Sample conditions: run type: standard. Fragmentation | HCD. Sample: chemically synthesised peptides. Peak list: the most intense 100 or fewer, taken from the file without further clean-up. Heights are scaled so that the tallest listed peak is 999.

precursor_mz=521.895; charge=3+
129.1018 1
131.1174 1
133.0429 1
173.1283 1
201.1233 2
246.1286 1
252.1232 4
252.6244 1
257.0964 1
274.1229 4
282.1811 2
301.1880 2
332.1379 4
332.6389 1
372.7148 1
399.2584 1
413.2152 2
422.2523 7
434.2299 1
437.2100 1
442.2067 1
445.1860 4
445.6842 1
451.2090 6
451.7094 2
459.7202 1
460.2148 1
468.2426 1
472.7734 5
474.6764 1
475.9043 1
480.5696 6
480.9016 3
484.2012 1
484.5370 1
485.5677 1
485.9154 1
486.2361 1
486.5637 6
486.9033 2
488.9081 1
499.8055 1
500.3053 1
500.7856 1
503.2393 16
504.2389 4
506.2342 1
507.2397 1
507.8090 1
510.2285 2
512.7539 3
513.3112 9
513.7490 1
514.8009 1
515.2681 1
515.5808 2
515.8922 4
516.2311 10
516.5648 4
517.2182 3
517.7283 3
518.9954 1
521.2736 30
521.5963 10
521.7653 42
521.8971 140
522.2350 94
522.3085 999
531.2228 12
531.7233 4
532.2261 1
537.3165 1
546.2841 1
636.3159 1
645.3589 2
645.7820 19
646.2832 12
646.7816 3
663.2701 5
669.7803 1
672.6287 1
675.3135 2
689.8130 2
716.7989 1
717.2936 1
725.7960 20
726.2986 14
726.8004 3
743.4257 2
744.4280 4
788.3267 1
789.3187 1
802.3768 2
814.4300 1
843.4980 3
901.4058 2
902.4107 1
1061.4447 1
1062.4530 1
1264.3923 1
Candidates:
1. IC[Carbamidomethyl]GKSEPEC[Carbamidomethyl]PAC[Carbamidomethyl]R (confidence 0.99)
PTMs: carbamidomethylation on C2, carbamidomethylation on C9 and carbamidomethylation on C12
Molecular formula: C61H102N20O22S3
Calculated monoisotopic mass: 1562.6640 Da
Peak labels:
133.0429,imm(C(cam))
246.1286,a2
252.1232,y4²⁺
252.6244,y4²⁺ M+1
274.1229,b2
332.1379,y5²⁺
332.6389,y5²⁺ M+1
445.1860,y7²⁺
445.6842,y7²⁺ M+1
451.2090,b8²⁺
451.7094,b8²⁺ M+1
484.2012,y12³⁺
484.5370,y12³⁺ M+1
503.2393,y4
504.2389,y4 M+1
515.8922,parent-H2O³⁺
521.8971,parent³⁺
522.2350,parent³⁺ M+1
531.2228,b9²⁺
531.7233,b9²⁺ M+1
532.2261,b9²⁺ M+2
645.7820,y11²⁺
646.2832,y11²⁺ M+1
646.7816,y11²⁺ M+2
663.2701,y5
675.3135,b6
716.7989,y12-H2O²⁺
725.7960,y12²⁺
726.2986,y12²⁺ M+1
726.8004,y12²⁺ M+2
901.4058,b8
902.4107,b8 M+1
1061.4447,b9
1062.4530,b9 M+1